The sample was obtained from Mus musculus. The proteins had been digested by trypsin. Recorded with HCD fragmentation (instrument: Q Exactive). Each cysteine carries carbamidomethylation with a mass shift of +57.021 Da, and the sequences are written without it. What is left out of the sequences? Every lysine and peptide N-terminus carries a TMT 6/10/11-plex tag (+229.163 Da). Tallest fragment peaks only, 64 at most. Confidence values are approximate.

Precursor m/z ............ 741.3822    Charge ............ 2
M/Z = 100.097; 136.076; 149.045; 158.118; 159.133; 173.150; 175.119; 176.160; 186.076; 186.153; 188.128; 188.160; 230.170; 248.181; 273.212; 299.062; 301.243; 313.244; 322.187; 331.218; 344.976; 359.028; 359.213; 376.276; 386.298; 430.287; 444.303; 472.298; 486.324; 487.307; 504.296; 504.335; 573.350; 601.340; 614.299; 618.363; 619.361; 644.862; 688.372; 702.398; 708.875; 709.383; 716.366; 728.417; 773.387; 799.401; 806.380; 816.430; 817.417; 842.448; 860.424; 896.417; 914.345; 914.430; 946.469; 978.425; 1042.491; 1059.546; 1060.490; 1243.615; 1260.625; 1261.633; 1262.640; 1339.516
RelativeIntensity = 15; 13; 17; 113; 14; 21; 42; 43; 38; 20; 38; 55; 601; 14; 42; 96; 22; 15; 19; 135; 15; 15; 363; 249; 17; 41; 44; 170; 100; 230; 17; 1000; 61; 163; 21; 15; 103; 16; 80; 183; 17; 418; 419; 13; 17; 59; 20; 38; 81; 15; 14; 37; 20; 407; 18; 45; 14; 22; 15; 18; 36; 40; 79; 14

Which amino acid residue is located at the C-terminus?
K, that is, lysine.

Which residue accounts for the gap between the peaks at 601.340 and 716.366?
The peaks are 115.026 apart, matching aspartate (D) with residue mass 115.027.

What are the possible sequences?
1. ELEDM[Oxidation]N[Deamidated]QK (prob. 99%)

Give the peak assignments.
376.276  y1
504.335  y2
619.361  y3
359.213  b1
472.298  b2
601.340  b3
716.366  b4
978.425  b6
486.324  y2-H2O
487.307  y2-NH3
702.398  y4-CH4SO
946.469  y6-CH4SO
1059.546  y7-CH4SO
799.401  b5-CH4SO
914.430  b6-CH4SO
1042.491  b7-CH4SO
331.218  a1
444.303  a2
573.350  a3
688.372  a4
709.383  p-CH4SO^2
230.170  intact tag

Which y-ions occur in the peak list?
y1, y2 and y3.

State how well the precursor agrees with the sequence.
Taking 741.3815 as the calculated m/z, the error equals +0.9 ppm.

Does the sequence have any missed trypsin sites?
No, none.

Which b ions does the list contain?
b1, b2, b3, b4 and b6.